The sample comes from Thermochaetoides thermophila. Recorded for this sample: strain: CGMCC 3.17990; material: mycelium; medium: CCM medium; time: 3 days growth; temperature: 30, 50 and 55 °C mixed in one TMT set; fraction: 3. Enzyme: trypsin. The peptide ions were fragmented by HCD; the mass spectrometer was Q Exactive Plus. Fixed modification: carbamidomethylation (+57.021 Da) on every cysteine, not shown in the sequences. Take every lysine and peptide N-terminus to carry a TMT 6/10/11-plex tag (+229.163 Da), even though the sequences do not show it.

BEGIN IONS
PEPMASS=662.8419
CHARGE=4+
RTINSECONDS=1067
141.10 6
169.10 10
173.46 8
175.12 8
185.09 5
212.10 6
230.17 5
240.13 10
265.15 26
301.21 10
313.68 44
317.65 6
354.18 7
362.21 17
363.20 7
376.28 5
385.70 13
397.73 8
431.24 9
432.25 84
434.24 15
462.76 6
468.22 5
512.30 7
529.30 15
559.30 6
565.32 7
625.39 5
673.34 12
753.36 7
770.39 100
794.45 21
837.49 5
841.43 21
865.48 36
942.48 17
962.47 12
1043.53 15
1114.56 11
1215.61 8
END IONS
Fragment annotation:
m/z 770.39: y7
m/z 432.25: b2
m/z 865.48: b7
m/z 794.45: b6
m/z 841.43: y8
m/z 942.48: y9
m/z 1043.53: y10
m/z 529.30: b3
m/z 434.24: internal PPPAA
m/z 385.70: y7(2+)
m/z 673.34: y6
m/z 1114.56: y11
m/z 169.10: internal PA
m/z 301.21: b1
m/z 240.13: internal PAA
m/z 431.24: y4
m/z 1215.61: y12
m/z 175.12: y1
m/z 354.18: internal PAAN
m/z 753.36: y7-NH3
m/z 363.20: internal PPPA
m/z 559.30: y5
m/z 212.10: internal PN
m/z 141.10: internal PA-CO
m/z 837.49: a7
m/z 230.17: whole tag
m/z 468.22: internal PAANN
Candidates:
1) AMPPPAAPAANNTTATTAPNQANAR: 99%
Chemical formula: C108[13C]4H183N34[15N]O37S | Precursor mass error: +1.7 ppm | Explained intensity: 75% | Bond coverage: 15 of 24 | Protein match: LisH domain-containing protein (CTHT_0047260, G0S9V0) | Location: 627-651 | Taxon: Chaetomium thermophilum | Precursor neutral mass: 2647.338 Da | Order not shown by the fragments: P4-A6, P8-T13, A22-A24